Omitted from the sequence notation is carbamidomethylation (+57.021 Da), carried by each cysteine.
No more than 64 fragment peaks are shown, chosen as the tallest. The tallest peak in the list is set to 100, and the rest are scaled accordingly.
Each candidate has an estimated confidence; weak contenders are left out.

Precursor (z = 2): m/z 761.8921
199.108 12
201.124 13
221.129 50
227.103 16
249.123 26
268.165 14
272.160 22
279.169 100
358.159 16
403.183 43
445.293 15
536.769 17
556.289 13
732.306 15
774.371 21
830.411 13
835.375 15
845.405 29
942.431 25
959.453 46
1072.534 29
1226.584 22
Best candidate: LGTMEELANLATFL, probability 90%
Chemical formula: C68H111N15O22S
Intensity explained: 61%
Cleavages seen: 6 of 13
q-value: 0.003
Measured neutral mass: 1521.770 Da
Peptide ends: one end was not made by the enzyme
Annotated peaks: 279.169 y2 | 272.160 b3 | 774.371 b7 | 845.405 b8 | 959.453 b9 | 1072.534 b10 | 942.431 b9-NH3 | 221.129 internal-TF-CO | 249.123 internal-TF

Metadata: organism=Cricetulus griseus. Experimental condition: strain: CHO-K1 (monoclonal antibody producing); material: cells; medium: SFM-II; treatment: 37 °C (no shift). The proteins had been digested by trypsin. The mass spectrometer used was Orbitrap Eclipse, with HCD as the fragmentation method.